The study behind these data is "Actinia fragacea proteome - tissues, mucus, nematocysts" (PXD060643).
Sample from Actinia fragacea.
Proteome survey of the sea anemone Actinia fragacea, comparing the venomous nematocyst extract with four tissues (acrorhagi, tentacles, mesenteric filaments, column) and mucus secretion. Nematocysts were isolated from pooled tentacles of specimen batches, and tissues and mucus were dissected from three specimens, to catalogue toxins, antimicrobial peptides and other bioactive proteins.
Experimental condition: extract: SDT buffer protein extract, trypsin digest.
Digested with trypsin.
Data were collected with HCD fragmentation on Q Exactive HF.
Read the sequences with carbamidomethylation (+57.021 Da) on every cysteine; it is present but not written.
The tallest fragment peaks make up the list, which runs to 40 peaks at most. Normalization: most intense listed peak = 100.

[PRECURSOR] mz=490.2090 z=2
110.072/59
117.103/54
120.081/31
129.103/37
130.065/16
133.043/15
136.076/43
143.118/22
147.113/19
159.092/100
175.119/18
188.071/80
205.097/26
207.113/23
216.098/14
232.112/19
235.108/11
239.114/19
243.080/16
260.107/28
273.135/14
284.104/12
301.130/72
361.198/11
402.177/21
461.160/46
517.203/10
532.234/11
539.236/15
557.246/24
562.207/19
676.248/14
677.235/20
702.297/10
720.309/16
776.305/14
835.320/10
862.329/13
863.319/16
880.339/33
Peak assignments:
y1 +W	205.097
y4 +HTN	557.246
y5 +Y	720.309
y6 +C	880.339
b2 +VC	260.107
y2-H2O	301.130
y3-H2O	402.177
y4-H2O	539.236
y5-H2O	702.297
y6-H2O	862.329
y6-NH3	863.319
a2	232.112
internal TN	216.098
internal HT	239.114
internal CYH	461.160
internal CYHT	562.207
imm. H	110.072
imm. C(cam)	133.043
imm. Y	136.076
imm. W	159.092
Putative peptide: VCYHTNW
Confidence in the match: confident
Other contenders: none close
Monoisotopic mass: 978.4018 Da | Mass error: +1.7 ppm | Intensity explained: 58% | Backbone bonds with an ion: 4 of 6 | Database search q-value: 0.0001 | Neutral mass: 978.403 Da | Residues the ladder does not order: H4-N6